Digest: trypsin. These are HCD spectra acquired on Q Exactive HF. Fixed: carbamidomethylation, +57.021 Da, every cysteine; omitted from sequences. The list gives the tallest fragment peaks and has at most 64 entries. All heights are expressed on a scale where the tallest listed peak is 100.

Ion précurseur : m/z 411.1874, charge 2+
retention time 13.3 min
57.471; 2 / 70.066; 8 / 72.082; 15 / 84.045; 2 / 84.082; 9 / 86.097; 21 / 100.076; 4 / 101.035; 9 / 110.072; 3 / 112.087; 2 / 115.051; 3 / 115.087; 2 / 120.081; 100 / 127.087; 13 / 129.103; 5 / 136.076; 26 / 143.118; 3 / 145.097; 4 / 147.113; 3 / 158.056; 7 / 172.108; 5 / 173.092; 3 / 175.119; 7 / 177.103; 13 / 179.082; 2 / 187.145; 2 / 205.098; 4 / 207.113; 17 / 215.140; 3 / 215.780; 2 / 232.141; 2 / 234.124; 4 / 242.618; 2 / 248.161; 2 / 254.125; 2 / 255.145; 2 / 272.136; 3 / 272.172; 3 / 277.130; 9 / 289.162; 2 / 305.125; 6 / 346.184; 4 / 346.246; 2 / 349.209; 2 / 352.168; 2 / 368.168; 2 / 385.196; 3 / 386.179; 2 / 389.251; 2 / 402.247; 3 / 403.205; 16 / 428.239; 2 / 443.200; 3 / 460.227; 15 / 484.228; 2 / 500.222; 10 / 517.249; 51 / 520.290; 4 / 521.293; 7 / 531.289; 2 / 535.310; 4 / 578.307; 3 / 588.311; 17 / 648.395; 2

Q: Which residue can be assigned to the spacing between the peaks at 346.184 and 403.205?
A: It works out to 57.021, which fits glycine (G) (residue mass 57.021).

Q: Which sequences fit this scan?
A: (carb)-GGFGGGGRN, probability 90%

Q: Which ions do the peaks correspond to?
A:
mz,ion
120.081,F immonium
517.249,y6
403.205,y4
460.227,y5
177.103,int. GF-CO
500.222,y6-NH3
101.035,b1
277.130,a3
158.056,b2
305.125,b3
346.184,y3
205.098,int. GF
443.200,y5-NH3
115.051,y1-H2O
272.136,y2-NH3
385.196,y4-H2O
289.162,y2
386.179,y4-NH3
112.087,R-NH3 immonium